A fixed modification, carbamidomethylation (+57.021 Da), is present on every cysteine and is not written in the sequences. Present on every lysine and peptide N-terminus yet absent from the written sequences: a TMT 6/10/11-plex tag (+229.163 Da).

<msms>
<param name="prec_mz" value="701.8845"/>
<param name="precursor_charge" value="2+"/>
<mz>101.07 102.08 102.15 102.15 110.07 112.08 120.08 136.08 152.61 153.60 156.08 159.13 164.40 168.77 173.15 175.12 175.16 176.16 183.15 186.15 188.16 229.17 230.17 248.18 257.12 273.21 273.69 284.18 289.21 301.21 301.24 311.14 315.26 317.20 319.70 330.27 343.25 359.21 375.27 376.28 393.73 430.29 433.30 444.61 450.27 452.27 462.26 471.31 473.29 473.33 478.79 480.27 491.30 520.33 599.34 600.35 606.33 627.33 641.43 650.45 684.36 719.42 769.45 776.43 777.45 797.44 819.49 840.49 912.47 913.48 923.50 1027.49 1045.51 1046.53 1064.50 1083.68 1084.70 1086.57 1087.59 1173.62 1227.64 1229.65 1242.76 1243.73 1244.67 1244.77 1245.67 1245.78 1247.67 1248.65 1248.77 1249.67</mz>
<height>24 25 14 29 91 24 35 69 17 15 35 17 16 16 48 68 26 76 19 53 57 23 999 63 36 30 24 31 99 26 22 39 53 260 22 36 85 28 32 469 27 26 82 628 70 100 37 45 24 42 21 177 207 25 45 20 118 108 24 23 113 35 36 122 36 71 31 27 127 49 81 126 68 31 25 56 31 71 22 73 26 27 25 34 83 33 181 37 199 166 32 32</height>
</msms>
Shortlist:
1) SYFGLDDK [high]
Formula: C59[13C]8H101N11[15N]2O19 | Precursor mass error: -0.1 ppm | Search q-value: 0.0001 | Species: Rattus norvegicus | Measured neutral mass: 1401.754 Da
Matched peaks:
ion	m/z
imm(F)	120.08
imm(Y)	136.08
intact tag	230.17
a1	289.21
b1	317.20
y1	376.28
a2	452.27
y6++	462.26
y2-H2O	473.29
b2	480.27
y2	491.30
a3	599.34
y3	606.33
b3	627.33
b4	684.36
y4	719.42
y5	776.43
b5	797.44
b6	912.47
y6	923.50
b7	1027.49
y7	1086.57

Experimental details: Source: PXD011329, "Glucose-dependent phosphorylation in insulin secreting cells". Sample source (organism): Rattus norvegicus. The sample: strain: INS-1E; material: cell lysate; medium: Krebs-Ringer bicarbonate HEPES buffer; multiplexed conditions: high glucose 16.7 mM and low glucose 2.5 mM at 5, 30 and 60 min. For digestion, trypsin was used. MS/MS acquired on LTQ Orbitrap Elite.